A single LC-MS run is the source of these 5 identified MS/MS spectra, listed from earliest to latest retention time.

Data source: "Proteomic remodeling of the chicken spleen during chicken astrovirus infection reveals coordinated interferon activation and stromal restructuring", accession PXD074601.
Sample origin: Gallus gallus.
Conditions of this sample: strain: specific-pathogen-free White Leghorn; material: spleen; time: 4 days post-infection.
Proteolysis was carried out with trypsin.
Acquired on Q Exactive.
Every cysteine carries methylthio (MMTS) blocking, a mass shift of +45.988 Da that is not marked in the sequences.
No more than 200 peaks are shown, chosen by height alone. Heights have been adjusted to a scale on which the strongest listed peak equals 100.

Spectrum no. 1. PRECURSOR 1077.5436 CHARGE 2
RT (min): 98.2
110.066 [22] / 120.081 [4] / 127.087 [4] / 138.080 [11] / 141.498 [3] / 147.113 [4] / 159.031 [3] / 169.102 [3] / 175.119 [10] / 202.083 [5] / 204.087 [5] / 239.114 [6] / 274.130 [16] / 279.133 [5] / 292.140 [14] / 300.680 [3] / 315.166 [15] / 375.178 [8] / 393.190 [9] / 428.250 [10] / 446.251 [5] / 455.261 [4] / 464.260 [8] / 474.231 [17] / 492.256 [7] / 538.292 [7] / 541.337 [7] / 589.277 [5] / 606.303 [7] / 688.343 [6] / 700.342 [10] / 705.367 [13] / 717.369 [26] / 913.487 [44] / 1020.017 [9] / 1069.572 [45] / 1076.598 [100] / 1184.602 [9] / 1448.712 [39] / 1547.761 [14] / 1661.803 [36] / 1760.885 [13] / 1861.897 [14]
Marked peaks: 175.119 y1+ | 717.369 y6+ | 913.487 y8+ | 1069.572 y10+ | 1184.602 y11+ | 1448.712 y13+ | 1547.761 y14+ | 1661.803 y15+ | 1760.885 y16+ | 292.140 b3+ | 393.190 b4+ | 492.256 b5+ | 606.303 b6+ | 705.367 b7+ | 700.342 y6-NH3+ | 274.130 b3-H2O+ | 375.178 b4-H2O+ | 589.277 b6-NH3+ | 688.343 b7-NH3+ | 127.087 a2+ | 464.260 a5+ | 202.083 internal-NS | 239.114 internal-HT | 315.166 internal-TVN | 120.081 Imm-F
Call: GPHTVNVTYDGVPVPNSPFR via the M+1 peak - 0.99
Elemental formula: C97H145N27O29
Share of listed intensity explained: 61%
Bond coverage: 10 of 19
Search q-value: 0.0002

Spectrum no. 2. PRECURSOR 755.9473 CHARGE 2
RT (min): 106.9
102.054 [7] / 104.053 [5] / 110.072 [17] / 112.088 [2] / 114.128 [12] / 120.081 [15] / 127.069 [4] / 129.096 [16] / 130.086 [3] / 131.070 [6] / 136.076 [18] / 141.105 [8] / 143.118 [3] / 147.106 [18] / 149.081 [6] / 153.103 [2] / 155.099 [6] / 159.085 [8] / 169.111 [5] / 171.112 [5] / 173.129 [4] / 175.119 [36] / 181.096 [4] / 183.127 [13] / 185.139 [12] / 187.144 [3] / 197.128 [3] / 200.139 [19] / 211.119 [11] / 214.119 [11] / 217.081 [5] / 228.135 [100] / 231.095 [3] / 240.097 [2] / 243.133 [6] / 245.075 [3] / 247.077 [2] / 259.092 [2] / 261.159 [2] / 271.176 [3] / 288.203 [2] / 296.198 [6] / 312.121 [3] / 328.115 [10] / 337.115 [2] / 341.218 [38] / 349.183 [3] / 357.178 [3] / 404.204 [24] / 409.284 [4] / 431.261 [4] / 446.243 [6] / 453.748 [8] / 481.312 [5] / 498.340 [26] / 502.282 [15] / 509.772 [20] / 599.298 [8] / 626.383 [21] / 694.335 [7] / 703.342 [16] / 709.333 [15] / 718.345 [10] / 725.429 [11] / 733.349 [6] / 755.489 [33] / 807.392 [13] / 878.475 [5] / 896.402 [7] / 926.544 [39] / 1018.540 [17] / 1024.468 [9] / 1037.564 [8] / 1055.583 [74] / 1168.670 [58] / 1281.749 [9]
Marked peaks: 175.119 y1+ | 288.203 y2+ | 498.340 y4+ | 926.544 y8+ | 1055.583 y9+ | 1168.670 y10+ | 1281.749 y11+ | 228.135 b2+ | 341.218 b3+ | 271.176 y2-NH3+ | 481.312 y4-NH3+ | 200.139 a2+ | 214.119 internal-NV | 217.081 internal-ES | 243.133 internal-IE | 102.054 Imm-E | 112.088 Imm-R-NH3
Call: INIIESNVQPIIR via the M+2 peak - 0.99
Elemental formula: C67H117N19O20
Share of listed intensity explained: 46%
Bond coverage: 7 of 12
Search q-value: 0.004
Taxon: Gallus gallus

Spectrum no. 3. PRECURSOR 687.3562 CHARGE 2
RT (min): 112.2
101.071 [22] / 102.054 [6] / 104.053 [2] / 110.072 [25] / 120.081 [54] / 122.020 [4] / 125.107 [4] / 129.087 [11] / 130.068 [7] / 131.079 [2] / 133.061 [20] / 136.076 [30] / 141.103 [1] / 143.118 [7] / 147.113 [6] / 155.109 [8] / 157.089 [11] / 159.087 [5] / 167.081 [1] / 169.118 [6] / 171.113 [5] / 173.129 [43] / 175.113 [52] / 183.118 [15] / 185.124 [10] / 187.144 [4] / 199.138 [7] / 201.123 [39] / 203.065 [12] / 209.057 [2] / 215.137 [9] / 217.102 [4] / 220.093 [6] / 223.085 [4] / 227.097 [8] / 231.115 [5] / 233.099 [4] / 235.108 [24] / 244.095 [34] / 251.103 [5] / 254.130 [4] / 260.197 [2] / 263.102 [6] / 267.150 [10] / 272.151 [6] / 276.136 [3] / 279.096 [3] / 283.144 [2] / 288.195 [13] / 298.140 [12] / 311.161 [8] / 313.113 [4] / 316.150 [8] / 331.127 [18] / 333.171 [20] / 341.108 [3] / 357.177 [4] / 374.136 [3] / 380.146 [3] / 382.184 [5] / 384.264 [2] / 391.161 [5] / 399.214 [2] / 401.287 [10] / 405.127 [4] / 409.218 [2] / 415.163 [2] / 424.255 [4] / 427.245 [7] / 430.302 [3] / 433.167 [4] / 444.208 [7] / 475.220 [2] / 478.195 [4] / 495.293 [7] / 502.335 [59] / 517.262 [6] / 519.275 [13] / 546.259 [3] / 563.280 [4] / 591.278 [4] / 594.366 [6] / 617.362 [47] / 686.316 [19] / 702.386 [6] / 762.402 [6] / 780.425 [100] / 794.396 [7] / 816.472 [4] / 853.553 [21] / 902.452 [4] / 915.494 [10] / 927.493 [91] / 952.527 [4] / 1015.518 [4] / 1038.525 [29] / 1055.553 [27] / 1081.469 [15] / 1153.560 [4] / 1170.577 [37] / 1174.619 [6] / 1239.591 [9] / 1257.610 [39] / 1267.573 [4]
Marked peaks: 401.287 y3+ | 502.335 y4+ | 617.362 y5+ | 780.425 y6+ | 927.493 y7+ | 1055.553 y8+ | 1170.577 y9+ | 1257.610 y10+ | 201.123 b2+ | 316.150 b3+ | 444.208 b4+ | 591.278 b5+ | 384.264 y3-NH3+ | 1038.525 y8-NH3+ | 519.275 y8-H2O++ | 1153.560 y9-NH3+ | 1239.591 y10-H2O+ | 298.140 b3-H2O+ | 173.129 a2+ | 563.280 a5+ | 187.144 internal-TL-CO | 203.065 internal-SD | 215.137 internal-TL | 244.095 internal-DQ | 251.103 internal-YD-CO | 276.136 internal-QF | 279.096 internal-YD | 313.113 internal-SDQ-H2O | 331.127 internal-SDQ | 380.146 internal-YDT | 391.161 internal-DQF | 478.195 internal-SDQF | 101.071 Imm-Q | 120.081 Imm-F | 136.076 Imm-Y
Call: LSDQFYDTLIR via the M+3 peak - 0.99
Elemental formula: C62H95N15O20
Share of listed intensity explained: 60%
Bond coverage: 8 of 10
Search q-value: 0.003
Taxon: Gallus gallus

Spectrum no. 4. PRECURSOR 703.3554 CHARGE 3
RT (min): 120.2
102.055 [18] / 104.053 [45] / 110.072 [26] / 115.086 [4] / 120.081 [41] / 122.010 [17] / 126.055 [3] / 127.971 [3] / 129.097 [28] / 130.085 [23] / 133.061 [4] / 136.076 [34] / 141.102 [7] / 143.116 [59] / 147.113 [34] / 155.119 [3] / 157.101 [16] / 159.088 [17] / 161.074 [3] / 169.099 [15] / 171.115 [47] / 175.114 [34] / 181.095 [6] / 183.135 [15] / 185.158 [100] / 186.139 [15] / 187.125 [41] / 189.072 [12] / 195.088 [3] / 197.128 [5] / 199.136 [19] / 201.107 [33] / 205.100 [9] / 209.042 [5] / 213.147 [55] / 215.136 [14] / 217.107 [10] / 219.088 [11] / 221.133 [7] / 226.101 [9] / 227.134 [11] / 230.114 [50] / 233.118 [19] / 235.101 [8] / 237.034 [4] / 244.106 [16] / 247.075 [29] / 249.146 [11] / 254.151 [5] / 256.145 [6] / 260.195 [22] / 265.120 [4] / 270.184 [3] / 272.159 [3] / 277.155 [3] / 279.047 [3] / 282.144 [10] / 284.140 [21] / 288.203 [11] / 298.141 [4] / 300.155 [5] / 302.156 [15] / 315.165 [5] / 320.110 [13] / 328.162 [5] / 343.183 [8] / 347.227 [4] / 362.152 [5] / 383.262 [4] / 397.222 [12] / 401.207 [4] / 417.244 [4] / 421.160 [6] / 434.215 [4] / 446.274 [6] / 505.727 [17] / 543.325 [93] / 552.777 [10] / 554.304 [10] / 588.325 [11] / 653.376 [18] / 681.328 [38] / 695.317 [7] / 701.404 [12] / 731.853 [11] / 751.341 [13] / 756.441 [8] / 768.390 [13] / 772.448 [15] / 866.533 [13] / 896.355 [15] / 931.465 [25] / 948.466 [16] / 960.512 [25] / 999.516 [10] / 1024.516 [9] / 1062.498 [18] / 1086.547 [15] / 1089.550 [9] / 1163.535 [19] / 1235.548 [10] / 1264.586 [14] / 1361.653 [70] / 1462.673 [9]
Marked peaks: 288.203 y2+ | 417.244 y3+ | 554.304 y4+ | 653.376 y5+ | 768.390 y6+ | 931.465 y7+ | 1062.498 y8+ | 1163.535 y9+ | 1264.586 y10+ | 1361.653 y11+ | 681.328 y11++ | 1462.673 y12+ | 731.853 y12++ | 383.262 b4+ | 282.144 internal-TPT-H2O | 300.155 internal-TPT | 320.110 internal-GMM | 102.055 Imm-E | 104.053 Imm-M | 110.072 Imm-H | 136.076 Imm-Y
Call: VIIGMMTPTTMYDVHELR via the M+1 peak - 0.99
Elemental formula: C92H151N23O27S3
Share of listed intensity explained: 24%
Bond coverage: 12 of 17
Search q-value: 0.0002
Taxon: Gallus gallus

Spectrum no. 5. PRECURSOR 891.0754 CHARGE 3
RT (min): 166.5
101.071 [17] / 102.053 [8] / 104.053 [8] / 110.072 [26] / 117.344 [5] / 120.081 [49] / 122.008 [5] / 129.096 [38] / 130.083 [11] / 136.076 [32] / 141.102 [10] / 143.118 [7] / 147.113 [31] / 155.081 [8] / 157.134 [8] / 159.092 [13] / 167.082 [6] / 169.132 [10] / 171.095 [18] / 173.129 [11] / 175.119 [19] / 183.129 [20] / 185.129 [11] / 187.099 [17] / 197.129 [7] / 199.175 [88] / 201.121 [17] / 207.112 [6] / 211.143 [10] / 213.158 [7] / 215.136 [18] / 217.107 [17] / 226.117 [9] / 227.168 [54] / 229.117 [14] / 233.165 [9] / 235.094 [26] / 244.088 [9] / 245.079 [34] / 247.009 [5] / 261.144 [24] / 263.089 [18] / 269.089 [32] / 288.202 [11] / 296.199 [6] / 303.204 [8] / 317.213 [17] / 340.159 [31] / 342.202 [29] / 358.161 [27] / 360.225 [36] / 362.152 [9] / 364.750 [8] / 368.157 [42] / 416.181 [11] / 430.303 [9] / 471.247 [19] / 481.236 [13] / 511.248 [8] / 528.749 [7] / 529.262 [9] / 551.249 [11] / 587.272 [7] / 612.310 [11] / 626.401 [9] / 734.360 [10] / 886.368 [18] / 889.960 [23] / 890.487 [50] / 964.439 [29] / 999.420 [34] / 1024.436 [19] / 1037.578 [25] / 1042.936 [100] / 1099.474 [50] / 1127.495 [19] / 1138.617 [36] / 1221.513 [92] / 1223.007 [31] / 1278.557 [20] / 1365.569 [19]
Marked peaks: 147.113 y1+ | 303.204 y3+ | 360.225 y4+ | 1024.436 y10+ | 1365.569 y13+ | 999.420 y18++ | 1042.936 y19++ | 1099.474 y20++ | 1221.513 y22++ | 342.202 b3+ | 471.247 b4+ | 358.161 internal-LDE
Call: ILDELSLDCVRPEDCPVCAVGGVK via the M+3 peak - 0.90
Elemental formula: C110H186N28O36S6
Share of listed intensity explained: 27%
Bond coverage: 10 of 23
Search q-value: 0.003
Taxon: Gallus gallus